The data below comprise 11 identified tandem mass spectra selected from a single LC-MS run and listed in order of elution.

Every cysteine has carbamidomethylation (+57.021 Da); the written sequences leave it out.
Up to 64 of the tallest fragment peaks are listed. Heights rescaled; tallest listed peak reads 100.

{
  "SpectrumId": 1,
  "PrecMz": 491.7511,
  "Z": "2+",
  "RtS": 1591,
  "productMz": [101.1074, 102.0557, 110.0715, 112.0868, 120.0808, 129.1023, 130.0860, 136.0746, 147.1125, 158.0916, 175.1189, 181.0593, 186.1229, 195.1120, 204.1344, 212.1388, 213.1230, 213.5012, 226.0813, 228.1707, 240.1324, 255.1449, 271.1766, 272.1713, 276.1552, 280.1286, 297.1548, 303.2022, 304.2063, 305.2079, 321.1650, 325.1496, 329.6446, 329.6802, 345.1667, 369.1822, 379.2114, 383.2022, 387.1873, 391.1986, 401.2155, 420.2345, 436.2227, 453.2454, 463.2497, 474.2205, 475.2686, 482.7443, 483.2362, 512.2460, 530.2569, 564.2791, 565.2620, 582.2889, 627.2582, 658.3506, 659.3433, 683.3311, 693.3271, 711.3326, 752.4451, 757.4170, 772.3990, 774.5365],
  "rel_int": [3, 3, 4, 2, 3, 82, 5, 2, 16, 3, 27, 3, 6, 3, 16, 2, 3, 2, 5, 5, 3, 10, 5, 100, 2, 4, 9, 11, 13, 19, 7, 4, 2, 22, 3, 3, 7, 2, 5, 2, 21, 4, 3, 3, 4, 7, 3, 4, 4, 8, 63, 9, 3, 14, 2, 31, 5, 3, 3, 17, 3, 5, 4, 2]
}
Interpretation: (pyro)-QNVKEEPR - 99%
Bond coverage: 6 of 7; Residues whose order the peaks leave open: Q1-N2
Matched peaks: 175.1189 y1, 272.1713 y2, 401.2155 y3, 530.2569 y4, 658.3506 y5, 329.6802 y5^2, 757.4170 y6, 379.2114 y6^2, 226.0813 b2, 325.1496 b3, 453.2454 b4, 582.2889 b5, 711.3326 b6, 158.0916 y1-NH3, 255.1449 y2-NH3, 383.2022 y3-H2O, 512.2460 y4-H2O, 321.1650 y5-NH3^2, 436.2227 b4-NH3, 564.2791 b5-H2O, 565.2620 b5-NH3, 693.3271 b6-H2O, 297.1548 a3, 683.3311 a6, 482.7443 precursor-H2O^2, 483.2362 precursor-NH3^2, 228.1707 int. VK, 387.1873 int. KEE, 101.1074 imm K, 102.0557 imm E, 112.0868 imm R-NH3

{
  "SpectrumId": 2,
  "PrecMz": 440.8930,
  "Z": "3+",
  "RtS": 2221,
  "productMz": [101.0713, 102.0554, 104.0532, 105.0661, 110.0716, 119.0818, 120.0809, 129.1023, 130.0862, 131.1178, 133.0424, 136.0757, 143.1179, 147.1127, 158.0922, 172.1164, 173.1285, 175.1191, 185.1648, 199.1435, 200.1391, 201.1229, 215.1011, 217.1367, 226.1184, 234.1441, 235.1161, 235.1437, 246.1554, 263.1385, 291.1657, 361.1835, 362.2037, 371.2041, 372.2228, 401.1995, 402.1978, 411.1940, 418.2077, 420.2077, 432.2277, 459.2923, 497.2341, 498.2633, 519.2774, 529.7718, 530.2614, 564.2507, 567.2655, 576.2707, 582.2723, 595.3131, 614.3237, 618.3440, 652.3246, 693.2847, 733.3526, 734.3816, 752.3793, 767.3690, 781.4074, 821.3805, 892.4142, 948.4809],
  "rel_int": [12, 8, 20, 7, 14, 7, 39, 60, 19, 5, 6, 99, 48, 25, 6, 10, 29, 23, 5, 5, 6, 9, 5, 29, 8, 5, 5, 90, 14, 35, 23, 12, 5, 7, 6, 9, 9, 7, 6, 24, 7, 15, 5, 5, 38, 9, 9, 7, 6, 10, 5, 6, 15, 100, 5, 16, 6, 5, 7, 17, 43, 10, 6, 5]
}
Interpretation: MLQDVQM(ox)PSKK - 90%
Bond coverage: 5 of 10; Residues whose order the peaks leave open: L2-Q3, D4-V5, Q6-M7, P8-K10
Matched peaks: 147.1127 y1, 459.2923 y4, 734.3816 y6, 948.4809 y8, 595.3131 y10^2, 129.1023 y1-H2O, 130.0862 y1-NH3, 529.7718 y9-H2O^2, 530.2614 y9-NH3^2, 217.1367 a2, 101.0713 imm Q, 104.0532 imm M

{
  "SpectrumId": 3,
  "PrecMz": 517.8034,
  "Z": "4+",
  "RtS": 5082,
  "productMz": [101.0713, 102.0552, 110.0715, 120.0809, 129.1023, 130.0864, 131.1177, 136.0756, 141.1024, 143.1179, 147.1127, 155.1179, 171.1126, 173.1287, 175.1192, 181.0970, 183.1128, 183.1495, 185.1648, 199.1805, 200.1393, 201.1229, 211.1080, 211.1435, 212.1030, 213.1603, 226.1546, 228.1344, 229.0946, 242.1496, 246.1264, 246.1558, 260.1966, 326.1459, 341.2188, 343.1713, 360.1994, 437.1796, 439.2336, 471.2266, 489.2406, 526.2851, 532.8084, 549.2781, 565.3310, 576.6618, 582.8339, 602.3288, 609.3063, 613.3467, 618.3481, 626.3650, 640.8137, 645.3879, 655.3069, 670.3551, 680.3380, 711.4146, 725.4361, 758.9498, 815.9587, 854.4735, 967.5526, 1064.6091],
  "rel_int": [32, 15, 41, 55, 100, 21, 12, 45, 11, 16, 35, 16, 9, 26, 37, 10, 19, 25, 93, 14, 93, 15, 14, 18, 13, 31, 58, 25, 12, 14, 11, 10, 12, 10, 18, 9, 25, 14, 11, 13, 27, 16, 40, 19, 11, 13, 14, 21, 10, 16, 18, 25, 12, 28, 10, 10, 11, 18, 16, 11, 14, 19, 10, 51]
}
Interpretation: VIQPNGGIPKPLEVTQHLK - 99%
Bond coverage: 12 of 18; Residues whose order the peaks leave open: V1-I2, G6-I8, P9-K10, T15-H17
Matched peaks: 147.1127 y1, 260.1966 y2, 626.3650 y5, 725.4361 y6, 854.4735 y7, 967.5526 y8, 1064.6091 y9, 532.8084 y9^2, 645.3879 y11^2, 758.9498 y14^2, 815.9587 y15^2, 576.6618 y16^3, 213.1603 b2, 341.2188 b3, 129.1023 y1-H2O, 130.0864 y1-NH3, 185.1648 a2, 228.1344 int. GGI, 229.0946 int. NGG, 326.1459 int. PNGG, 439.2336 int. PNGGI, 565.3310 int. PKPLE, 101.0713 imm Q, 102.0552 imm E, 110.0715 imm H

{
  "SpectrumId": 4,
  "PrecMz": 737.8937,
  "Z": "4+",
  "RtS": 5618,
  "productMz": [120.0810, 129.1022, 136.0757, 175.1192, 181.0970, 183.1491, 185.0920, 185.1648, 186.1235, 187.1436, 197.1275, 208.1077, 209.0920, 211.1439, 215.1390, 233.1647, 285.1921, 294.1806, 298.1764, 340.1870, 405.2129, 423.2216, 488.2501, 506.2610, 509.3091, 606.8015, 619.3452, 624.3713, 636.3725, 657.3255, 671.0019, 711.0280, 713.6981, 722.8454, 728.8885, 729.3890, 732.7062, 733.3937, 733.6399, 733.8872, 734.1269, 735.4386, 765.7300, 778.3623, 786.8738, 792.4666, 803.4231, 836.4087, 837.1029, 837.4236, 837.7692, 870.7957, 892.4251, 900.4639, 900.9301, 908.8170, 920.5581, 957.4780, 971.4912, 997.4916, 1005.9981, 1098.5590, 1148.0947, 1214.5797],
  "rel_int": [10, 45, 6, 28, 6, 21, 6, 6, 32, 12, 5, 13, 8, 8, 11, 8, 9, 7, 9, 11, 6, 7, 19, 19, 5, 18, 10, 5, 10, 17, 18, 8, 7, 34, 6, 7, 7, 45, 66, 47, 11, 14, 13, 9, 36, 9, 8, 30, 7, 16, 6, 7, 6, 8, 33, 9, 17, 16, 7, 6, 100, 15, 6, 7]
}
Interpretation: QPITTIVGKPIEVQMTPQPSREEVDR - 99%
Bond coverage: 15 of 25; Residues whose order the peaks leave open: Q1-I3, P17-D25
Matched peaks: 175.1192 y1, 606.8015 y10^2, 657.3255 y11^2, 722.8454 y12^2, 786.8738 y13^2, 836.4087 y14^2, 900.9301 y15^2, 957.4780 y16^2, 1005.9981 y17^2, 671.0019 y17^3, 713.6981 y18^3, 1098.5590 y19^2, 732.7062 y19^3, 1148.0947 y20^2, 765.7300 y20^3, 803.4231 y21^3, 837.1029 y22^3, 870.7957 y23^3, 778.3623 y13-NH3^2, 892.4251 y15-NH3^2, 997.4916 y17-NH3^2, 208.1077 b2-H2O, 209.0920 b2-NH3, 423.2216 b4-NH3, 636.3725 b6-H2O, 735.4386 b7-H2O, 792.4666 b8-H2O, 920.5581 b9-H2O, 509.3091 b10-H2O^2, 733.3937 precursor-H2O^4, 733.6399 precursor-NH3^4, 183.1491 int. PI-CO, 185.0920 int. PS, 186.1235 int. GK, 187.1436 int. IT-CO, 197.1275 int. IT-H2O, 211.1439 int. PI, 215.1390 int. IT, 285.1921 int. VGK, 340.1870 int. PIE, 733.8872 precursor-NH3^4 13C

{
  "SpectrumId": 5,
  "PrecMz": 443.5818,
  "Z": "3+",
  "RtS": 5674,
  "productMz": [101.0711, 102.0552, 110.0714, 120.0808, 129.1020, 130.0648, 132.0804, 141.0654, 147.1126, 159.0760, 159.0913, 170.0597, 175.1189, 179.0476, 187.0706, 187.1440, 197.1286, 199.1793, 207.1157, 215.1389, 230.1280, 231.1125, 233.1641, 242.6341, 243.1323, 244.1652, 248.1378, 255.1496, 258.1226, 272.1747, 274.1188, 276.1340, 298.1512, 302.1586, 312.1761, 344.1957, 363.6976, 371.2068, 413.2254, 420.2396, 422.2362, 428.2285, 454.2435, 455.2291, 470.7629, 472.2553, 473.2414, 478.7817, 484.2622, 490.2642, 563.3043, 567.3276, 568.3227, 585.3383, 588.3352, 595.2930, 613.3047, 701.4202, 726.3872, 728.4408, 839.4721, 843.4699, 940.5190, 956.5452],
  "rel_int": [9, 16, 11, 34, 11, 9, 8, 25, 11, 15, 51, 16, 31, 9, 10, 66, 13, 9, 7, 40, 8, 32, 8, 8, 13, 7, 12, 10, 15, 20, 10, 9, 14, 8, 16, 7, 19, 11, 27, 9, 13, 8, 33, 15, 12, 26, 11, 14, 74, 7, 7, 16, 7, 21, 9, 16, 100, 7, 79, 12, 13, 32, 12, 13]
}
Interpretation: QFITILEATHR - 99%
Bond coverage: 9 of 10; Residues whose order the peaks leave open: Q1-F2
Matched peaks: 175.1189 y1, 312.1761 y2, 413.2254 y3, 207.1157 y3^2, 484.2622 y4, 242.6341 y4^2, 613.3047 y5, 726.3872 y6, 363.6976 y6^2, 839.4721 y7, 420.2396 y7^2, 940.5190 y8, 470.7629 y8^2, 276.1340 b2, 490.2642 b4, 595.2930 y5-H2O, 298.1512 y5-H2O^2, 258.1226 b2-H2O, 371.2068 b3-H2O, 472.2553 b4-H2O, 473.2414 b4-NH3, 585.3383 b5-H2O, 101.0711 a1, 248.1378 a2, 187.1440 int. IT-CO, 197.1286 int. IT-H2O, 215.1389 int. IT, 243.1323 int. LE, 102.0552 imm E, 110.0714 imm H, 120.0808 imm F

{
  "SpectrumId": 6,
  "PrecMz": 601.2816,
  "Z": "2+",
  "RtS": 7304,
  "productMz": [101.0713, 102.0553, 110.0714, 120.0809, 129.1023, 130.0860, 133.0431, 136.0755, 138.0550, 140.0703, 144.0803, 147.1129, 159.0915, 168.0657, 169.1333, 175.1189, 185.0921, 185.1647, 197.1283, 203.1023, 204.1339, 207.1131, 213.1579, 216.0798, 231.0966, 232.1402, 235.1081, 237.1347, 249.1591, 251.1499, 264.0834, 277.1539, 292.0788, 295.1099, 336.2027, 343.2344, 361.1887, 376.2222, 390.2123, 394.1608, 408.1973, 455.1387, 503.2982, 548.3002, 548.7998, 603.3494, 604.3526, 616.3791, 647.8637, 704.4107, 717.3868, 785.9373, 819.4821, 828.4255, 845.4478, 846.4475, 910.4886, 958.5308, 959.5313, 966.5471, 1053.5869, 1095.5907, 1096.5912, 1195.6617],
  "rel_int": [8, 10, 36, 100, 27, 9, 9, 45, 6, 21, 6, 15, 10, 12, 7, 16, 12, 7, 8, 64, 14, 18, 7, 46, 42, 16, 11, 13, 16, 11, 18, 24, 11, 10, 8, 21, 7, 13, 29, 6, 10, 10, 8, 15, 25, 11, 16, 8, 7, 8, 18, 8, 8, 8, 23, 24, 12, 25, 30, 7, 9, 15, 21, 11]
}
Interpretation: CMYMLIWGK - 99%
Bond coverage: 7 of 8; Residues whose order the peaks leave open: C1-M2
Matched peaks: 147.1129 y1, 204.1339 y2, 390.2123 y3, 503.2982 y4, 616.3791 y5, 910.4886 y7, 292.0788 b2, 455.1387 b3, 129.1023 y1-H2O, 130.0860 y1-NH3, 133.0431 a1, 264.0834 a2, 136.0755 imm Y, 159.0915 imm W
Probable co-eluting peptide: TEYLVVHLQGSLVEGR [z=3] - 175.1189 y1, 231.0966 b2, 232.1402 y2, 394.1608 b3, 717.3868 y7, 845.4478 y8, 958.5308 y9, 1095.5907 y10

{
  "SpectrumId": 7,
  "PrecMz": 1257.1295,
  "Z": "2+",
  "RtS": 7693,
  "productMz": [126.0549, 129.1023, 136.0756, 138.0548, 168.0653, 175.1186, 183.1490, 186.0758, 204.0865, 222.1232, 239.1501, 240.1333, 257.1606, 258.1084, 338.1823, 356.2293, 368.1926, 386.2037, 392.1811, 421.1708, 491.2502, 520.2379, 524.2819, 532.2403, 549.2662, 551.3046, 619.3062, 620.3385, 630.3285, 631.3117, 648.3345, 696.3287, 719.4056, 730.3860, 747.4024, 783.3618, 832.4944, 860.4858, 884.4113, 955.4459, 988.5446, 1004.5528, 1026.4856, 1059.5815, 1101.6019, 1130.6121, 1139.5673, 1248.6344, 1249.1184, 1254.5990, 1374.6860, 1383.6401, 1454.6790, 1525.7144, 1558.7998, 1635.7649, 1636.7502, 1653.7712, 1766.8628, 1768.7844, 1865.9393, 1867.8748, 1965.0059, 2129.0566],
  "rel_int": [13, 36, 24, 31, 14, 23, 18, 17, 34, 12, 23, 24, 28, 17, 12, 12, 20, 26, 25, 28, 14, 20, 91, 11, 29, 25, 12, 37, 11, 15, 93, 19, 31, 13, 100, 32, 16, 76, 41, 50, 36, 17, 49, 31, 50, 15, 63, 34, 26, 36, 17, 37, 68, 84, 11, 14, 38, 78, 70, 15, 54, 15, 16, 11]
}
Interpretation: KQEYVVIQAAEDLAATSGDSVYR - 99%
Bond coverage: 19 of 22; Residues whose order the peaks leave open: K1-Q2, G18-D19, S20-V21
Matched peaks: 175.1186 y1, 338.1823 y2, 524.2819 y4, 696.3287 y6, 783.3618 y7, 884.4113 y8, 955.4459 y9, 1026.4856 y10, 1139.5673 y11, 1254.5990 y12, 1383.6401 y13, 1454.6790 y14, 1525.7144 y15, 1653.7712 y16, 1766.8628 y17, 1865.9393 y18, 1965.0059 y19, 257.1606 b2, 386.2037 b3, 549.2662 b4, 648.3345 b5, 747.4024 b6, 860.4858 b7, 988.5446 b8, 1059.5815 b9, 1130.6121 b10, 630.3285 b11^2, 1374.6860 b12, 1558.7998 b14, 1635.7649 y16-H2O, 1636.7502 y16-NH3, 239.1501 b2-H2O, 240.1333 b2-NH3, 368.1926 b3-H2O, 532.2403 b4-NH3, 631.3117 b5-NH3, 620.3385 a5, 719.4056 a6, 832.4944 a7, 258.1084 int. QE, 392.1811 int. EYV, 421.1708 int. QEY, 491.2502 int. EYVV, 520.2379 int. QEYV, 136.0756 imm Y

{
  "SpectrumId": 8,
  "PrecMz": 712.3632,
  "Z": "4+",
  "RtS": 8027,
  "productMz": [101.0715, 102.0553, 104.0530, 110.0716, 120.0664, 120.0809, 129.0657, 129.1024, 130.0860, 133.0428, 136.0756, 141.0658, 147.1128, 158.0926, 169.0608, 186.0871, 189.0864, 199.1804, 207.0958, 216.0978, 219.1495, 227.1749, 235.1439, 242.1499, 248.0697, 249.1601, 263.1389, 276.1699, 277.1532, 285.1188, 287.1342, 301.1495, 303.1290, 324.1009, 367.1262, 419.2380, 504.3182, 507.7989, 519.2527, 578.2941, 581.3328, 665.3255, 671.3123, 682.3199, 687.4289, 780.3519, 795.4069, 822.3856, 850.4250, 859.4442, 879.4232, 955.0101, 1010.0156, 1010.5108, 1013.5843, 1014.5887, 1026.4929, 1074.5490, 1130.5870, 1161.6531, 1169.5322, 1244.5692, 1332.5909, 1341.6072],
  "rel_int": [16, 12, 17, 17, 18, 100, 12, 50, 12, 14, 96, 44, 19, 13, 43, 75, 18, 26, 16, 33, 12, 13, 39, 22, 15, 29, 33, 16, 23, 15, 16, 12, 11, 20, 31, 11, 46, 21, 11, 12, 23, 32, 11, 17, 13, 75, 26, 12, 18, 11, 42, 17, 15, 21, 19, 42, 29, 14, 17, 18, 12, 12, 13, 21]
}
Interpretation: ANTNSVIQFKVALQYFKNHLYCST - 90%
Bond coverage: 9 of 23; Residues whose order the peaks leave open: A1-N2, N4-V6, I7-Q8, F9-Q14, F16-Y21
Matched peaks: 120.0664 y1, 207.0958 y2, 367.1262 y3, 1169.5322 y9, 1332.5909 y10, 1010.0156 y16^2, 1130.5870 y18^2, 186.0871 b2, 287.1342 b3, 102.0553 y1-H2O, 189.0864 y2-H2O, 169.0608 b2-NH3, 158.0926 a2, 285.1188 int. TNS-H2O, 301.1495 int. NSV, 303.1290 int. TNS, 101.0715 imm Q, 110.0716 imm H, 120.0809 imm F, 133.0428 imm C(cam), 136.0756 imm Y, 1010.5108 y16^2 13C
Probable co-eluting peptide: IYFGSNIPSMFVDSSCALK [z=3] - 147.1128 y1, 277.1532 b2, 578.2941 y5, 665.3255 y6, 682.3199 b6, 780.3519 y7, 795.4069 b7, 879.4232 y8, 1026.4929 y9, 1244.5692 y11, 1341.6072 y12

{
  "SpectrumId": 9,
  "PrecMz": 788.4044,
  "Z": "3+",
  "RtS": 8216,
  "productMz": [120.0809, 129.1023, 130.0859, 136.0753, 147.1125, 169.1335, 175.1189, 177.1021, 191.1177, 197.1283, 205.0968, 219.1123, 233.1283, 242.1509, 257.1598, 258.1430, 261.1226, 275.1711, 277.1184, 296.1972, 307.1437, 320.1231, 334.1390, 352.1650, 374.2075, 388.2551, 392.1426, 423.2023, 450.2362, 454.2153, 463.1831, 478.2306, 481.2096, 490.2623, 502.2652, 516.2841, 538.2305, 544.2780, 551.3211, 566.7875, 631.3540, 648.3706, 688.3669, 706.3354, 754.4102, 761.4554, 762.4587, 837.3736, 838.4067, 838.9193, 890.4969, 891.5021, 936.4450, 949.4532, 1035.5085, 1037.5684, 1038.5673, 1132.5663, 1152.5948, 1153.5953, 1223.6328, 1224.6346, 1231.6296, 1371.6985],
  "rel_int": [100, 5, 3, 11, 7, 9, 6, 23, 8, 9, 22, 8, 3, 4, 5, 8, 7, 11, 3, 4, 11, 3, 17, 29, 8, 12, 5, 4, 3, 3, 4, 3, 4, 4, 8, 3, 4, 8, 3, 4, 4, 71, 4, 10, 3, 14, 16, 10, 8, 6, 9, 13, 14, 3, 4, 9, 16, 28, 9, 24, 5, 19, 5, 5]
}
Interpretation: YSGGLPLPPSYVPVVMSELSDR - 90%
Bond coverage: 10 of 21; Residues whose order the peaks leave open: Y1-L5, P6-L7, P8-Y11, S17-E18, L19-D21
Matched peaks: 175.1189 y1, 490.2623 y4, 706.3354 y6, 837.3736 y7, 936.4450 y8, 1035.5085 y9, 566.7875 y10^2, 478.2306 b5, 688.3669 b7, 1132.5663 b11, 1231.6296 b12, 450.2362 a5, 136.0753 imm Y
Probable co-eluting peptide: GFFADFEIPYLQK [z=2] - 147.1125 y1, 205.0968 b2, 275.1711 y2, 352.1650 b3, 388.2551 y3, 423.2023 b4, 538.2305 b5, 551.3211 y4, 648.3706 y5, 761.4554 y6, 890.4969 y7, 1037.5684 y8, 1152.5948 y9, 1223.6328 y10

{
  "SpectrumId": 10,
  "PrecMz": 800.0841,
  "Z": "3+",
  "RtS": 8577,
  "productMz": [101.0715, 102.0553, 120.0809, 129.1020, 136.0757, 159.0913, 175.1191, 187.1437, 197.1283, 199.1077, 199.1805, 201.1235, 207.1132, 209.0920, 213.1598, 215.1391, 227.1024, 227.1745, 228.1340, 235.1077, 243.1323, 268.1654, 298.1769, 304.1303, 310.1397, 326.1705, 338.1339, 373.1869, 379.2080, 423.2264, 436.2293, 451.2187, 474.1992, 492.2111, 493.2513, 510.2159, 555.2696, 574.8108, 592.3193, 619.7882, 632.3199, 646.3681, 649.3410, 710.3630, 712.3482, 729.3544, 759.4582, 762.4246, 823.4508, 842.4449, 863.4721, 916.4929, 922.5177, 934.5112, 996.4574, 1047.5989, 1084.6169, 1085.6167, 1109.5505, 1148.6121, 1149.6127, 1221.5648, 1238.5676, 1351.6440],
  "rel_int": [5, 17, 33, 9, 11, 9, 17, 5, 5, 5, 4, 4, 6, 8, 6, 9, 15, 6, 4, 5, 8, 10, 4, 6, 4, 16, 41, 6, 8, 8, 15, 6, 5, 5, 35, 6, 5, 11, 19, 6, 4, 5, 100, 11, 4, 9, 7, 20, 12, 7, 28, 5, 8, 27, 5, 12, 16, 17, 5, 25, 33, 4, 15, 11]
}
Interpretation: FSSTSPFQNLEIIATLGVGGFGR - 99%
Bond coverage: 13 of 22; Residues whose order the peaks leave open: F1-S2, S3-S5, P6-E11, F21-G22
Matched peaks: 175.1191 y1, 379.2080 y3, 436.2293 y4, 493.2513 y5, 592.3193 y6, 649.3410 y7, 762.4246 y8, 863.4721 y9, 934.5112 y10, 1047.5989 y11, 235.1077 b2, 510.2159 b5, 1238.5676 b11, 1351.6440 b12, 632.3199 y7-NH3, 916.4929 y10-H2O, 304.1303 b3-H2O, 492.2111 b5-H2O, 207.1132 a2, 187.1437 int. TL-CO, 197.1283 int. TL-H2O, 199.1805 int. II-CO, 215.1391 int. TL, 227.1745 int. II, 228.1340 int. NL, 243.1323 int. LE, 373.1869 int. PFQ, 729.3544 int. PFQNLE, 101.0715 imm Q, 102.0553 imm E, 120.0809 imm F

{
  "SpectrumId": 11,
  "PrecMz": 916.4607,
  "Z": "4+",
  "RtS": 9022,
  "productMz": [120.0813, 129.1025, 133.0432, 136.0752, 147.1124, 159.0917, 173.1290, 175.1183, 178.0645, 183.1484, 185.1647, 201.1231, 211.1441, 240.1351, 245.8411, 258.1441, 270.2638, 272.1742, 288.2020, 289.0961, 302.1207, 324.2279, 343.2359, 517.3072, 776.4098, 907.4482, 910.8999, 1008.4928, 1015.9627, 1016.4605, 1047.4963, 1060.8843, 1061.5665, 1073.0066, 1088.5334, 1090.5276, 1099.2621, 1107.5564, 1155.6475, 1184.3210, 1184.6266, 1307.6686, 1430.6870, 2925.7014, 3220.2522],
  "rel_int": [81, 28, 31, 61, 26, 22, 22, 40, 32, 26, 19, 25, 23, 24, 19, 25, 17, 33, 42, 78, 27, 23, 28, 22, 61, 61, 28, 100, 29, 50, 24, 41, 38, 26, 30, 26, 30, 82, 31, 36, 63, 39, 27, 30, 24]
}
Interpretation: CQPDAAAAPSFM(ox)HSVFSPLLVLSLVTMCVTQLR - 90%
Bond coverage: 11 of 32; Residues whose order the peaks leave open: C1-Q2, P3-S17, P18-L19, L20-L22, S23-L24, C28-V29, T30-Q31
Matched peaks: 175.1183 y1, 288.2020 y2, 517.3072 y4, 776.4098 y6, 907.4482 y7, 1008.4928 y8, 1107.5564 y9, 1307.6686 y11, 289.0961 b2, 910.8999 b17^2, 1015.9627 b19^2, 1090.5276 y9-NH3, 133.0432 a1, 173.1290 int. LS-CO, 183.1484 int. PL-CO, 201.1231 int. LS, 211.1441 int. PL, 240.1351 int. AAP, 324.2279 int. PLL, 120.0813 imm F, 1016.4605 b19^2 13C

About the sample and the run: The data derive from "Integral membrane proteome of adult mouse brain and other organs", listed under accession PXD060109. Taxonomy: Mus musculus. Membrane preparations extracted with 100 mM Na2CO3 pH 11, pellets solubilized in ComplexioLyte91, short SDS-PAGE, in-gel tryptic digestion; nanoLC C18 reversed-phase, LTQ Orbitrap XL (also Q Exactive HF-X), label-free quantification. Conditions of this sample: genotype: wild type; material: intestine; extract: integral membrane fraction (carbonate-extracted); time: adult. Protease used: trypsin.